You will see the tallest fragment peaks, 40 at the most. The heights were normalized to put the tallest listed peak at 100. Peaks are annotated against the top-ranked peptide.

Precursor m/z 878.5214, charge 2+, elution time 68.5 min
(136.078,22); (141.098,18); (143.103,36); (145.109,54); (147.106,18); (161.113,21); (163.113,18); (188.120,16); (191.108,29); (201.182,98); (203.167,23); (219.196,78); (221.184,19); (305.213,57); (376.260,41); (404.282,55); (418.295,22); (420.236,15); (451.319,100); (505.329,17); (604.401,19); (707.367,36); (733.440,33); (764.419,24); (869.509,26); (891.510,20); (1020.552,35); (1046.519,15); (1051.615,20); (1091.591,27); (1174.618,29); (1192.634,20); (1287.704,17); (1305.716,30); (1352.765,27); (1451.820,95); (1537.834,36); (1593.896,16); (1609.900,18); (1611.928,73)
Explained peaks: y1 451.319, y10 1352.765, b1 404.282, b2 505.329, b3 604.401, b4 733.440, b6 891.510, b7 1020.552, b8 1091.591, b9 1192.634, b10 1305.716, b9-H2O 1174.618, b10-H2O 1287.704, p-H2O(2+) 869.509, intact tag 305.213
Proposed peptides: {"(+304.21)-VTVESAEATLK(+304.21)": "near certain"}
Modified residues: an iTRAQ 8-plex tag on the N-terminus and an iTRAQ 8-plex tag on K11
Monoisotopic mass: 1755.0239 Da
Mass error: +2.5 ppm
Share of listed intensity explained: 37%
Cleavages seen: 9 of 10
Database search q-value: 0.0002

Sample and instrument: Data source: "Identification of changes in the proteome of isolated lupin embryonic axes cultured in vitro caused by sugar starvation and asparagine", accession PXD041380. The study covers Lupinus albus and Lupinus mutabilis. Sample details: material: embryonic axes; time: 96 h in vitro culture; medium: Heller medium. Digested with trypsin. MS used: Q Exactive.